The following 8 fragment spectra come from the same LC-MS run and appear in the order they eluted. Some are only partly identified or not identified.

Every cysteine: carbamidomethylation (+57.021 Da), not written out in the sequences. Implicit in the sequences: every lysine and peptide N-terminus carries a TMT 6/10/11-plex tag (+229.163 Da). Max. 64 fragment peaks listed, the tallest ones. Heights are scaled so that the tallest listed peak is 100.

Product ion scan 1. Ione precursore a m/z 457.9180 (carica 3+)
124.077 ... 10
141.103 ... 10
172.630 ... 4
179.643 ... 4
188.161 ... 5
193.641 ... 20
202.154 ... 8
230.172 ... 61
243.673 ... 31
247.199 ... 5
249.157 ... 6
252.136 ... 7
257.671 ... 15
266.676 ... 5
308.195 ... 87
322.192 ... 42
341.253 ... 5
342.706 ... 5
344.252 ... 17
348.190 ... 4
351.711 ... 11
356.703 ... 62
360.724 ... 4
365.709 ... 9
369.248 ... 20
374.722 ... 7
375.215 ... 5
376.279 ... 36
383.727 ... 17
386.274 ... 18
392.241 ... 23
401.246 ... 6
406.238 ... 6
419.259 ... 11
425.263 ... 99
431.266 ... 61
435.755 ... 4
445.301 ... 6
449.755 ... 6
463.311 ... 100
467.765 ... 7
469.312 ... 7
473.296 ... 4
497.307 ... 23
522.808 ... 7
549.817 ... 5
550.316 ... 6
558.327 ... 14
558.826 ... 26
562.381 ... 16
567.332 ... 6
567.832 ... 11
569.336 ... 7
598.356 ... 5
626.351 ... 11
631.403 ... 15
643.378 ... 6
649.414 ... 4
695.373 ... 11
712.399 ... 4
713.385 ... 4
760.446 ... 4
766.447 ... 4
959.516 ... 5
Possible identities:
  RQES(ph)VSK, near certain, 99%
Precursor error: -0.2 ppm
Neutral mass: 1370.732 Da
Residues the ladder does not order: none
Labelled peaks: 193.641 [b1(2+)], 230.172 [cleaved tag], 249.157 [b2-NH3(2+)], 257.671 [b2(2+)], 322.192 [b3(2+)], 356.703 [b4-H3PO4(2+)], 376.279 [y1], 386.274 [b1], 406.238 [b5-H3PO4(2+)], 425.263 [precursor-H3PO4(3+)], 445.301 [y2-H2O], 449.755 [b6-H3PO4(2+)], 463.311 [y2], 497.307 [b2-NH3], 562.381 [y3], 626.351 [b3-NH3], 631.403 [y4-H3PO4], 643.378 [b3], 712.399 [b4-H3PO4], 760.446 [y5-H3PO4]

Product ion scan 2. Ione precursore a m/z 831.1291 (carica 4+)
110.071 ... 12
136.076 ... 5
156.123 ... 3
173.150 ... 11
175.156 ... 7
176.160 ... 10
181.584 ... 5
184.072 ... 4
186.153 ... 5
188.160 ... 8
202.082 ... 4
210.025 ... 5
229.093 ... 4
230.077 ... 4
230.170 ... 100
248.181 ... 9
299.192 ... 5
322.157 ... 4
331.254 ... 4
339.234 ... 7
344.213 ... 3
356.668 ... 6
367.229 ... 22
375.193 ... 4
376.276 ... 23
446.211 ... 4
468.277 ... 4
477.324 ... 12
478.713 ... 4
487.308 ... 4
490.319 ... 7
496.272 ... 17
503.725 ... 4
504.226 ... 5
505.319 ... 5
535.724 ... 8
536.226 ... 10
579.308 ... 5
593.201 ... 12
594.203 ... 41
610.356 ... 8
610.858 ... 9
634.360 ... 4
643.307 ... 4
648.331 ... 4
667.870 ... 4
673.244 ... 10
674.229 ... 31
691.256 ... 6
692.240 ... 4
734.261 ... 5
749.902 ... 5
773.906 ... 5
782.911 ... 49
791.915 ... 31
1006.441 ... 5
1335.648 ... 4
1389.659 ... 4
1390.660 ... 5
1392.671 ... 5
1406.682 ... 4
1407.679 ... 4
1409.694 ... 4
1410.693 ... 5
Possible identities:
  HEM(ox)S(ph)ENDINSNNNYDNNKEEK, near certain, 98%
Precursor error: +0.4 ppm
Neutral mass: 3320.487 Da
Residues the ladder does not order: S4-Y14, N16-K18
Labelled peaks: 110.071 [immonium H], 136.076 [immonium Y], 230.170 [cleaved tag], 322.157 [b3(2+)], 339.234 [a1], 356.668 [b4-H3PO4(2+)], 367.229 [b1], 376.276 [y1], 468.277 [a2], 487.308 [y2-H2O], 496.272 [b2], 505.319 [y2], 535.724 [b7-H3PO4(2+)], 536.226 [b7-H3PO4(2+) isotope], 579.308 [b3-CH4SO], 610.356 [y6(2+)], 610.858 [y6(2+) isotope], 634.360 [y3], 643.307 [b3], 667.870 [y7(2+)]

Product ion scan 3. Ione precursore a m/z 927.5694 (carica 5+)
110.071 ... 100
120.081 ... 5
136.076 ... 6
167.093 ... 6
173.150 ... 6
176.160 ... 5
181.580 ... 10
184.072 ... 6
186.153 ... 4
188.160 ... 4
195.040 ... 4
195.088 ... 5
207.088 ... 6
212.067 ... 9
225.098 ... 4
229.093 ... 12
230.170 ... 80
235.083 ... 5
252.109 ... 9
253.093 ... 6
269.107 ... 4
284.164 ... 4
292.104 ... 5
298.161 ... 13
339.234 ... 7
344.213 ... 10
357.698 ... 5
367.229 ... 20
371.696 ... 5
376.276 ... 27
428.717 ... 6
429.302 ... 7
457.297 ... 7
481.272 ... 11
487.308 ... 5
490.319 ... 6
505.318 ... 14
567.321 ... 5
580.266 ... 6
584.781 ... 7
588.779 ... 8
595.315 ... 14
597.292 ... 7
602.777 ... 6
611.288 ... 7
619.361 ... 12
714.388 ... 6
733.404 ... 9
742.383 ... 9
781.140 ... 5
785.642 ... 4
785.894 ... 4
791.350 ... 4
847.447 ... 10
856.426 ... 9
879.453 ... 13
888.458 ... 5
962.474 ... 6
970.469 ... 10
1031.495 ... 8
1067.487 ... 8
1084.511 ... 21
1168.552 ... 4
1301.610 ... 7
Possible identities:
  HNNFNNNHMNNYNGHNNNNNDDDDNGDHS(ph)DNNNEK, very likely, 90%
Precursor error: -0.9 ppm
Neutral mass: 4632.811 Da
Residues the ladder does not order: M9-S29
Labelled peaks: 110.071 [immonium H], 120.081 [immonium F], 136.076 [immonium Y], 167.093 [int. GH-CO], 195.088 [int. GH], 225.098 [int. DH-CO], 229.093 [int. NN], 230.170 [cleaved tag], 252.109 [int. NH], 253.093 [int. DH], 269.107 [int. HM], 298.161 [b3(2+)], 339.234 [a1], 367.229 [b1], 371.696 [b4(2+)], 376.276 [y1], 428.717 [b5(2+)], 481.272 [b2], 487.308 [y2-H2O], 505.318 [y2], 567.321 [a3], 584.781 [y8-H3PO4(2+)], 595.315 [b3], 602.777 [b8-NH3(2+)], 611.288 [b8(2+)], 619.361 [y3], 714.388 [a4], 733.404 [y4], 742.383 [b4], 847.447 [y5], 856.426 [b5], 962.474 [y6], 970.469 [b6], 1031.495 [y7-H3PO4], 1067.487 [b7-NH3], 1084.511 [b7], 1168.552 [y8-H3PO4]

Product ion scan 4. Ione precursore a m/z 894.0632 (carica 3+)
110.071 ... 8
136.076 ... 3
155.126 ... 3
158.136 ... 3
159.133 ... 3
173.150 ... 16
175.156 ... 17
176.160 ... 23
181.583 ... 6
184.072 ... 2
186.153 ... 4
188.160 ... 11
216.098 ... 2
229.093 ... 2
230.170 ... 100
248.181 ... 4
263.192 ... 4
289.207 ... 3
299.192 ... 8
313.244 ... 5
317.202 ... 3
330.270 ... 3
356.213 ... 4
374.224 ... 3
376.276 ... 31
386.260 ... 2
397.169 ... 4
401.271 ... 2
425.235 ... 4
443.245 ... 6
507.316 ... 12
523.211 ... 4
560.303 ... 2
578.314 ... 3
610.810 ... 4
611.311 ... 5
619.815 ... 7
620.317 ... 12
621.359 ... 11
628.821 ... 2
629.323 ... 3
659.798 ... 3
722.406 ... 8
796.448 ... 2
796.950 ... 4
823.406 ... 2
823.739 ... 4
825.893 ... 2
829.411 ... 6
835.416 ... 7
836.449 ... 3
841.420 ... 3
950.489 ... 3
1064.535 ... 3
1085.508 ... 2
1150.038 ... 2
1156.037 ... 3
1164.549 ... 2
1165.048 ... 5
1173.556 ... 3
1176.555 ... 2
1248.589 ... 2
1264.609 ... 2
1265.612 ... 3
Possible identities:
  SGS(ph)Y(ph)KCDAENNNTNMK, toss-up, 40%
  S(ph)GSY(ph)KCDAENNNTNMK, long shot, 35%
  S(ph)GS(ph)YKCDAENNNTNMK, long shot, 25%
Neutral mass: 2679.168 Da
Labelled peaks for the first candidate: 136.076 [immonium Y], 230.170 [cleaved tag], 289.207 [a1], 317.202 [b1], 356.213 [b2-H2O], 374.224 [b2], 376.276 [y1], 443.245 [b3-H3PO4], 507.316 [y2], 523.211 [b3-H2O], 621.359 [y3], 659.798 [b7-H3PO4(2+)], 722.406 [y4], 836.449 [y5], 950.489 [y6], 1064.535 [y7], 1176.555 [y8-NH3], 1264.609 [y9], 1265.612 [y9 isotope]

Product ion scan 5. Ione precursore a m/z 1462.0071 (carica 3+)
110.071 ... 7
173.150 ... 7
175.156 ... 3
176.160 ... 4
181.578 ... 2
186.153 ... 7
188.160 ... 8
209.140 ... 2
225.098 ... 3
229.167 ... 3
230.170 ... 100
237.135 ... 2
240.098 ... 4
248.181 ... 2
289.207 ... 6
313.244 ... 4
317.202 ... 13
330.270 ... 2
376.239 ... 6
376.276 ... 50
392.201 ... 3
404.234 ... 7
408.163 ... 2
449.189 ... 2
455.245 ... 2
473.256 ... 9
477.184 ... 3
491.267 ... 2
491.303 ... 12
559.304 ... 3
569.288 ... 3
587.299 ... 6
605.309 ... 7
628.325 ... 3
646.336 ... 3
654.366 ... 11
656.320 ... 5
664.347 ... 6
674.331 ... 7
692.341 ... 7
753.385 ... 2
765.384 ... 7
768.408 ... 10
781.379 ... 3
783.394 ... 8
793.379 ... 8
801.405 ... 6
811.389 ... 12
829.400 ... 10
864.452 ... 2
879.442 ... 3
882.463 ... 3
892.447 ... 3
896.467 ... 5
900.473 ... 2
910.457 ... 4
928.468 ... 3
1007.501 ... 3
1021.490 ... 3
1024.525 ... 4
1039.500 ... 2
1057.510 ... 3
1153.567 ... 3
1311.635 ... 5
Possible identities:
  SSSNSHVES(ph)NTFQNKEETEVNADSAEQQNYDK, likely, 65%
  SSSNSHVESNTFQNKEET(ph)EVNADSAEQQNYDK, long shot, 15%
  SSSNSHVESNT(ph)FQNKEETEVNADSAEQQNYDK, long shot, 15%
Neutral mass: 4382.999 Da
Labelled peaks for the first candidate: 110.071 [immonium H], 209.140 [int. HV-CO], 225.098 [int. SH], 230.170 [cleaved tag], 237.135 [int. HV], 289.207 [a1], 317.202 [b1], 376.239 [a2], 376.276 [y1], 404.234 [b2], 473.256 [b3-H2O], 491.267 [b3], 491.303 [y2], 587.299 [b4-H2O], 605.309 [b4], 654.366 [y3], 656.320 [y9(2+)], 664.347 [a5], 674.331 [b5-H2O], 692.341 [b5], 768.408 [y4], 801.405 [a6], 811.389 [b6-H2O], 829.400 [b6], 879.442 [y5-NH3], 896.467 [y5], 900.473 [a7], 910.457 [b7-H2O], 928.468 [b7], 1007.501 [y6-NH3], 1024.525 [y6], 1039.500 [b8-H2O], 1057.510 [b8], 1153.567 [y7], 1311.635 [y9]

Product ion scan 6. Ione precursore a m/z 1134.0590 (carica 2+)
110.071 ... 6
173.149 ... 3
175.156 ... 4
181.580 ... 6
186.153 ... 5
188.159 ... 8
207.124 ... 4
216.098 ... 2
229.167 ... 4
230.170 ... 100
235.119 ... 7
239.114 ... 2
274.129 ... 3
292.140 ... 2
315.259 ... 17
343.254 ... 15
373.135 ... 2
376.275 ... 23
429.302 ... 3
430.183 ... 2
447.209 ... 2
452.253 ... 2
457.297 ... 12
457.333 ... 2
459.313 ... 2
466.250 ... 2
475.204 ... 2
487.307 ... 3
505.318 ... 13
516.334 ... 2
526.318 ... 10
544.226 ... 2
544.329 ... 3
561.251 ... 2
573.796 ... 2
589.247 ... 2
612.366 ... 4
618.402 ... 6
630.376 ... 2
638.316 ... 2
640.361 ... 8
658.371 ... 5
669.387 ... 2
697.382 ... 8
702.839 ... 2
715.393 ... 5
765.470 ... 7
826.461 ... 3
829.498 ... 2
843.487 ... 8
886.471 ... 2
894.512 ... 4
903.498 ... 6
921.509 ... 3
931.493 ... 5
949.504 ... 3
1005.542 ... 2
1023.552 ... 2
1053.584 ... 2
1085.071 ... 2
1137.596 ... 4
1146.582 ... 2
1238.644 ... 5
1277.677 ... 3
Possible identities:
  INSNGPHT(ph)NEEFIEK, very likely, 90%
  INS(ph)NGPHTNEEFIEK, long shot, 10%
Precursor error: -0.1 ppm
Neutral mass: 2266.103 Da
Residues the ladder does not order: P6-H7
Labelled peaks for the first candidate: 110.071 [immonium H], 207.124 [int. PH-CO], 230.170 [cleaved tag], 235.119 [int. PH], 292.140 [int. GPH], 315.259 [a1], 343.254 [b1], 373.135 [int. NEE], 376.275 [y1], 429.302 [a2], 457.297 [b2], 466.250 [b7-H2O(2+)], 487.307 [y2-H2O], 505.318 [y2], 516.334 [a3], 526.318 [b3-H2O], 544.329 [b3], 573.796 [b9-H3PO4(2+)], 618.402 [y3], 630.376 [a4], 638.316 [b10-H3PO4(2+)], 640.361 [b4-H2O], 658.371 [b4], 697.382 [b5-H2O], 702.839 [b11-H3PO4(2+)], 715.393 [b5], 765.470 [y4], 894.512 [y5], 921.509 [a7], 931.493 [b7-H2O], 949.504 [b7], 1005.542 [y6-H2O], 1023.552 [y6], 1085.071 [precursor-H3PO4(2+)], 1137.596 [y7], 1146.582 [b9-H3PO4]

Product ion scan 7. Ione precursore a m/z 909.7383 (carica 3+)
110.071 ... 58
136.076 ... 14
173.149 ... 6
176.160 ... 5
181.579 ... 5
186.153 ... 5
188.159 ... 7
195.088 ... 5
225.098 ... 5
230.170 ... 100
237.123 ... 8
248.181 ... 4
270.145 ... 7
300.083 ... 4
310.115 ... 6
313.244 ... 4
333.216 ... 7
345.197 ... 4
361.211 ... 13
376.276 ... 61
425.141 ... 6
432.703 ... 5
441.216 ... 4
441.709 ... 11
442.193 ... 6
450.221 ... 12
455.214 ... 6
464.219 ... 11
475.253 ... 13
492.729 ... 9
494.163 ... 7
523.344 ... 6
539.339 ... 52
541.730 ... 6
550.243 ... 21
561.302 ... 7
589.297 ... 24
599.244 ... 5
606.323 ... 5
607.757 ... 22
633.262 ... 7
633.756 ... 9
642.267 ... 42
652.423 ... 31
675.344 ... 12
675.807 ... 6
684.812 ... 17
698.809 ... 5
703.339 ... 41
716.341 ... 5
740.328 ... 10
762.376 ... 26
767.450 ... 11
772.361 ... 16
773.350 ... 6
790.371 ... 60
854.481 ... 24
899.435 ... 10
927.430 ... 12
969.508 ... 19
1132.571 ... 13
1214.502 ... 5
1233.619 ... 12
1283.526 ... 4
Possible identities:
  MNNNSHGDDS(ph)ITYDSDIYK, near certain, 99%
Precursor error: -0.2 ppm
Neutral mass: 2726.193 Da
Residues the ladder does not order: S10-I11
Labelled peaks: 110.071 [immonium H], 136.076 [immonium Y], 195.088 [int. HG], 225.098 [int. SH], 230.170 [cleaved tag], 310.115 [int. HGD], 333.216 [a1], 361.211 [b1], 376.276 [y1], 425.141 [int. HGDD], 455.214 [b6-H2O(2+)], 464.219 [b6(2+)], 475.253 [b2], 492.729 [b7(2+)], 539.339 [y2], 541.730 [b8-NH3(2+)], 550.243 [b8(2+)], 561.302 [a3], 589.297 [b3], 599.244 [b9-NH3(2+)], 607.757 [b9(2+)], 642.267 [b10-H3PO4(2+)], 652.423 [y3], 675.344 [a4], 698.809 [b11-H3PO4(2+)], 703.339 [b4], 762.376 [a5], 767.450 [y4], 772.361 [b5-H2O], 773.350 [b5-NH3], 790.371 [b5], 854.481 [y5], 899.435 [a6], 927.430 [b6], 969.508 [y6], 1132.571 [y7], 1214.502 [b9], 1233.619 [y8], 1283.526 [b10-H3PO4]

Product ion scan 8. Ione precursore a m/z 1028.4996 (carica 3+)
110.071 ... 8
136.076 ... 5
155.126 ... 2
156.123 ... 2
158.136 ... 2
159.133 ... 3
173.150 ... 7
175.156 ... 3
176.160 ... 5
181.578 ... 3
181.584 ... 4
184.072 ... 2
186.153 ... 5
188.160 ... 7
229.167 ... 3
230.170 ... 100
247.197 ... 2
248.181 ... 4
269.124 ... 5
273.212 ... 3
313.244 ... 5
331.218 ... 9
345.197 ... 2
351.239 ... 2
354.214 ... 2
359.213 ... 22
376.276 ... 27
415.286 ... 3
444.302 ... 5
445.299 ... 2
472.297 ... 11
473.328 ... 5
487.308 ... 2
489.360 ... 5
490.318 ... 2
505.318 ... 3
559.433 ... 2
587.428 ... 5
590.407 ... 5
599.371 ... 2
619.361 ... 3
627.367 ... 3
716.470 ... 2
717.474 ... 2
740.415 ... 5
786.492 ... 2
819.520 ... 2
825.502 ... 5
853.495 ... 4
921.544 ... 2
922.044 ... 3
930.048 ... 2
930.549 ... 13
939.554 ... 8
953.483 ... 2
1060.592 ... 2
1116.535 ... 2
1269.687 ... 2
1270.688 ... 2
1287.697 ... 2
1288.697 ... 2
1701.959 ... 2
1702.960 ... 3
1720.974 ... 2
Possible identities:
  ELPNGIPDGKPNDM(ox)SS(ph)EENEK, toss-up, 45%
  ELPNGIPDGKPNDM(ox)S(ph)SEENEK, toss-up, 45%
Neutral mass: 3082.477 Da
Labelled peaks for the first candidate: 230.170 [cleaved tag], 269.124 [int. PNG], 331.218 [a1], 359.213 [b1], 376.276 [y1], 444.302 [a2], 472.297 [b2], 487.308 [y2-H2O], 505.318 [y2], 619.361 [y3], 627.367 [int. PDGK], 740.415 [b5], 825.502 [a6], 853.495 [b6]

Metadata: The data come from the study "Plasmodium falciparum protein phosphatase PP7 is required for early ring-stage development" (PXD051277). The sample analysed here came from Plasmodium falciparum 3D7. The study examines the role of the calcium-dependent phosphatase PP7 in asexual blood-stage Plasmodium falciparum using a rapamycin-inducible DiCre gene disruption line. Schizonts from vehicle (DMSO) and rapamycin-treated PP7-HA:loxP parasites (five replicates each) were pooled into one TMT10plex set for phosphoproteomics, so each run mixes both conditions. Sample conditions: strain: 3D7 DiCre PP7-HA:loxP; material: schizonts (saponin-lysed parasite pellet); medium: RPMI 1640 with Albumax II in human erythrocytes; extract: SMOAC phosphopeptide enrichment, basic reversed-phase fractionation; tmt channels: vehicle (DMSO) vs rapamycin-induced PP7 disruption, 5 each; fraction: fraction 4. Protein cleavage by trypsin. These are HCD spectra acquired on Orbitrap Eclipse.